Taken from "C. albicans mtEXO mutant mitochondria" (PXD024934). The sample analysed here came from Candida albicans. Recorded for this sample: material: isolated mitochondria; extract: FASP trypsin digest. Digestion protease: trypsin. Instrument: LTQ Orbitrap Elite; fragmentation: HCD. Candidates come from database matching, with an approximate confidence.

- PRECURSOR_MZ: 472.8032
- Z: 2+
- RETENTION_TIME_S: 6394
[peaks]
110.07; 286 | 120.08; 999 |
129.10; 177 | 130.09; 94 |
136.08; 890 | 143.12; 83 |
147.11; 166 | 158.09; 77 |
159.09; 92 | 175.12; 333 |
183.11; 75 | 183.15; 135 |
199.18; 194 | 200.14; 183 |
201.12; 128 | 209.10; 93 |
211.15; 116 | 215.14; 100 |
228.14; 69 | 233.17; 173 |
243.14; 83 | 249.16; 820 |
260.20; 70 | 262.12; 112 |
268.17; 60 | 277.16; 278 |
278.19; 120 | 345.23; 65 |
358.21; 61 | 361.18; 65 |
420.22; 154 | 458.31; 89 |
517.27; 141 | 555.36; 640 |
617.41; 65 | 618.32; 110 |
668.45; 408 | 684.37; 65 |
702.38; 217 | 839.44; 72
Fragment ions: 175.12 [y1], 345.23 [y3], 458.31 [y4], 555.36 [y5], 278.19 [y5²⁺], 668.45 [y6], 277.16 [b2], 158.09 [y1-NH3], 249.16 [a2], 183.15 [internal LP-CO], 211.15 [internal LP], 268.17 [internal PLG], 136.08 [Y immonium]
Ranking:
  YILPLGLR (0.99)
PTMs: none
Formula: C46H77N11O10
Intensity explained: 49%
Backbone bonds with an ion: 5 of 7
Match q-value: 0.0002
Organism: Candida albicans
Measured neutral mass: 943.592 Da
Order not shown by the fragments: Y1-I2, G6-L7